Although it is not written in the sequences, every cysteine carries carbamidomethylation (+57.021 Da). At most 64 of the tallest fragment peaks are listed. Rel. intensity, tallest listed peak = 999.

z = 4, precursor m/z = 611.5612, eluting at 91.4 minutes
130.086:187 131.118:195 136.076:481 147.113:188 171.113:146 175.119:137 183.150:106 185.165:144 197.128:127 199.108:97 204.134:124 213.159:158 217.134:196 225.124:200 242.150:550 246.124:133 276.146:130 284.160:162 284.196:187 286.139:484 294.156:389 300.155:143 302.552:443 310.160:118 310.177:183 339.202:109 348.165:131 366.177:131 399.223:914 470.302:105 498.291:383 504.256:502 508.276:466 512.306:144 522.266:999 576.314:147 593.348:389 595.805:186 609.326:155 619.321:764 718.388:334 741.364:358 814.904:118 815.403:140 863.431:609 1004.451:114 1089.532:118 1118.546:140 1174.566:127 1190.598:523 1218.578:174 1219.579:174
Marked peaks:
  130.09 y1-NH3
  136.08 immonium Y
  147.11 y1
  171.11 int. TP-CO
  197.13 int. PV
  199.11 int. TP
  276.15 b3-H2O
  294.16 b3
  300.16 int. TPT
  310.16 b6++
  310.18 y2
  366.18 int. HLD
  399.22 b8-H2O++
  504.26 b5-H2O
  508.28 y4
  522.27 b5
  609.33 y5
  619.32 b6
  718.39 b7
  741.36 y12++
  814.90 y13++
  815.40 y13++ isotope
  863.43 y14++
Top hit: GVHLDPVPFDMERDLITPTYK - 99%
PTMs: none | Calculated mass: 2442.2253 Da | Share of listed intensity explained: 55% | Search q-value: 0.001 | Order not shown by the fragments: G1-H3, L4-D5, D10-I16, P18-T19

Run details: The sample is from Cajanus cajan. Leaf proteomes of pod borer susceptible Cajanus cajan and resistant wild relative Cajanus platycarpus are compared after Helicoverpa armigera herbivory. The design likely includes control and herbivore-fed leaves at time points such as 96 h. Experimental condition: material: leaf. Digestion was done with trypsin. Mass spectrometer used: Q Exactive HF.